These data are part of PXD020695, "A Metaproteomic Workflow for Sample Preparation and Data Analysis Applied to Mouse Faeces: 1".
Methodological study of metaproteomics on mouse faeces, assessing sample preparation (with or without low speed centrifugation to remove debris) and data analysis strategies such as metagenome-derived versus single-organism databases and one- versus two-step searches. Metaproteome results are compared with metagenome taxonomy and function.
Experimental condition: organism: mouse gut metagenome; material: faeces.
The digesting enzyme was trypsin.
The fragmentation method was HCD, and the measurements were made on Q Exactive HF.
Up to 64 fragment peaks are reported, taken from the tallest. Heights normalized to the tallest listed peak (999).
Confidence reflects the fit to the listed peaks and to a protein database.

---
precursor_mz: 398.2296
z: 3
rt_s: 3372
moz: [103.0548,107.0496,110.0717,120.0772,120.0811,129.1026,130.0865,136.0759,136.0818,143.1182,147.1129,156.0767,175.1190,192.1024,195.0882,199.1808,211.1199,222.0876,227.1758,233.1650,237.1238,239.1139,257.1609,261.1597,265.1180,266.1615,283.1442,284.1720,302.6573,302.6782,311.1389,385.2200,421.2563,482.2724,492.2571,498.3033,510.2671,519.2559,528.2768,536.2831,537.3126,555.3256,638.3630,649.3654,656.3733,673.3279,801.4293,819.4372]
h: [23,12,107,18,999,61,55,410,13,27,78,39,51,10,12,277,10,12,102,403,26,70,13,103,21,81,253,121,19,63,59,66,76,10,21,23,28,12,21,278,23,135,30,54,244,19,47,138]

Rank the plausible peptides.
ILFYTGLTHK
Confidence: very high

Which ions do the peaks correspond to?
Imm-H at 110.0717, Imm-F at 120.0811, y_1-H2O at 129.1026, y_1-NH3 at 130.0865, Imm-Y at 136.0759, y_1 at 147.1129, a_2 at 199.1808, int. TH-CO at 211.1199, b_2 at 227.1758, int. LF-CO at 233.1650, int. YT-CO at 237.1238, int. TH at 239.1139, int. LF at 261.1597, int. YT at 265.1180, y_2-H2O at 266.1615, int. FY-CO at 283.1442, y_2 at 284.1720, int. FY at 311.1389, y_3 at 385.2200, y_4 at 498.3033, b_4 at 537.3126, y_5 at 555.3256, y_6 at 656.3733, y_7-H2O at 801.4293, y_7 at 819.4372

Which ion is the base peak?
The peak at m/z 120.0811 belongs to Imm-F, i.e. the immonium ion of phenylalanine.